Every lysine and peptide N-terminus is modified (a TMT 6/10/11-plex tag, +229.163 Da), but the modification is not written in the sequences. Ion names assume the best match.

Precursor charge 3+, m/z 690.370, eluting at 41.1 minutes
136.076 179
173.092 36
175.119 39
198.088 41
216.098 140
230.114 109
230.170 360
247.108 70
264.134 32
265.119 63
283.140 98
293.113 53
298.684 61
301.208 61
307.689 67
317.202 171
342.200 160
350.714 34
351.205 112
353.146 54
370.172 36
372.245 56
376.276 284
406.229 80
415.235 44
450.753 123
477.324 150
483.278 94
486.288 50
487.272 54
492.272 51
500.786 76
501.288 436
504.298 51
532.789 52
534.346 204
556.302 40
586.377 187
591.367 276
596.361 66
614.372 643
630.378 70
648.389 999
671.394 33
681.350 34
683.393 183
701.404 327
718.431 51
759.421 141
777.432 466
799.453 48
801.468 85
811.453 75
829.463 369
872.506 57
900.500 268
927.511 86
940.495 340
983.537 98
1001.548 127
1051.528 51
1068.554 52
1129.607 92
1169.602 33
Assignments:
136.076 Y immonium
173.092 internal AT
198.088 internal SQ-H2O
216.098 internal SQ
230.114 internal TQ
230.170 cleaved tag
265.119 internal YE-CO
293.113 internal YE
317.202 b1
376.276 y1
477.324 y2
483.278 b3-H2O
501.288 b3
534.346 y3
586.377 a4
591.367 y4
596.361 b4-H2O
614.372 b4
630.378 y5-H2O
648.389 y5
683.393 b5-H2O
701.404 b5
759.421 y6-H2O
777.432 y6
801.468 a6
811.453 b6-H2O
829.463 b6
872.506 a7
900.500 b7
940.495 y7
983.537 b8-H2O
1001.548 b8
1051.528 y8-NH3
1068.554 y8
1129.607 b9
1169.602 y9
Interpretation: SPSISQATQYEGGGTK
Match probability: 0.99
Modified residues: only the fixed ones | Molecular formula: C83[13C]8H147N21[15N]2O31 | Calculated monoisotopic mass: 2068.0842 Da | Share of listed intensity explained: 81% | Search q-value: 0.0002 | Protein: Protein sly1 homolog (Slh, Q24179) | Location: 486-501 | Taxon: Drosophila melanogaster | Precursor neutral mass: 2068.088 Da

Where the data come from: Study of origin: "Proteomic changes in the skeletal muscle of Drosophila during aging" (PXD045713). This one is from Drosophila melanogaster. Sample conditions: run type: fraction series; strain: w1118; material: thorax (skeletal muscle), male; mixed conditions: age 1 week and 8 weeks; fraction: 15. Digestion was done with trypsin. Fragmentation by HCD; spectra measured on Orbitrap Fusion.